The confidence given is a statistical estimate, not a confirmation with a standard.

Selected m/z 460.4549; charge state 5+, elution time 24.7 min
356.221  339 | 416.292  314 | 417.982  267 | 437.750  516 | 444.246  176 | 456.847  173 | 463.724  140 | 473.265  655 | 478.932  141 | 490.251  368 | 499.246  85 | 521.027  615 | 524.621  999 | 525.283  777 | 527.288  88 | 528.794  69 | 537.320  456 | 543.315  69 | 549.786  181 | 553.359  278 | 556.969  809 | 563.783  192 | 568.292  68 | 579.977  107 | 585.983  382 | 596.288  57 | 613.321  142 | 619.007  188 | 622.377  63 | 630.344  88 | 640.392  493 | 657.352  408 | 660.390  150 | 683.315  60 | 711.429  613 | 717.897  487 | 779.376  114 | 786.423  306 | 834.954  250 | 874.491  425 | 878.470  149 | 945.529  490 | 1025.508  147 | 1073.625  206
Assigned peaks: 356.221 = y6++, 437.750 = y7++, 444.246 = b4, 456.847 = p-H2O^5, 473.265 = y8++, 478.932 = y12+++, 490.251 = b9++, 524.621 = y13+++, 537.320 = y9++, 543.315 = b5, 553.359 = y4, 556.969 = y14+++, 563.783 = b10++, 585.983 = y15+++, 596.288 = PHDFV internal, 613.321 = b11++, 619.007 = y16+++, 622.377 = y5-H2O, 630.344 = b6, 640.392 = y5, 657.352 = y17+++, 660.390 = y11++, 711.429 = y6, 717.897 = y12++, 786.423 = y13++, 834.954 = y14++, 874.491 = y7, 878.470 = y15++, 945.529 = y8, 1073.625 = y9
Possible peptides:
  TVKDVSPHDFVKAYASHLKR (99%)
Modified residues: none
Theoretical neutral mass: 2297.2280 Da
Error: +4.4 ppm
Intensity explained: 77%
Neutral mass: 2297.238 Da

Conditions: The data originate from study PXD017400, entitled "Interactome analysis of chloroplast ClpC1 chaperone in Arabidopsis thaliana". Sample: Arabidopsis thaliana. Conditions of this sample: material: rosette leaf, StrepTactin affinity eluate. Protease for the digest: trypsin. What were the spectra measured on? Q Exactive.